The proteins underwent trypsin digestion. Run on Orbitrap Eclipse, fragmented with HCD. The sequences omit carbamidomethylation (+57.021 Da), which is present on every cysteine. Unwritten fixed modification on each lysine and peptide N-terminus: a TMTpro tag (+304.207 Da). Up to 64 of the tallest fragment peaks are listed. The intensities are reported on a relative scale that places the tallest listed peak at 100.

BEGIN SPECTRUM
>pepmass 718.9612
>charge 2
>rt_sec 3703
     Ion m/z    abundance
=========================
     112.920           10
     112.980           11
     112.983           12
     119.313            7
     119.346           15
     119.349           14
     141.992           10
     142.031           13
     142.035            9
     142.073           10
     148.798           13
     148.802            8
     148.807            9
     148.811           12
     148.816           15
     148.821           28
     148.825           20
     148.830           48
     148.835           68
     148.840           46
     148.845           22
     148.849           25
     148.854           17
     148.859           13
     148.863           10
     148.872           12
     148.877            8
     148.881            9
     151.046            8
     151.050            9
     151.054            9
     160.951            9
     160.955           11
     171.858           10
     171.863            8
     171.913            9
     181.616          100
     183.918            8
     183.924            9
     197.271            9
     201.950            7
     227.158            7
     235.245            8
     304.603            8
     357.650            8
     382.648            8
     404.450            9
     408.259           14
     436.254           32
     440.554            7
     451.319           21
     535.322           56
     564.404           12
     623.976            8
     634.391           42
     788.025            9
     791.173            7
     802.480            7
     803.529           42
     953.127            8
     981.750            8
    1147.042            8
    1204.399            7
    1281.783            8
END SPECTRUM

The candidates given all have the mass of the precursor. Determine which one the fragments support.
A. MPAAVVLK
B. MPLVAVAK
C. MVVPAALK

C = MVVPAALK.

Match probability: 99%
Fragment ions:
mz,ion
408.259,a1
436.254,b1
451.319,y1
535.322,b2
564.404,y2
634.391,b3
802.480,b5
803.529,y5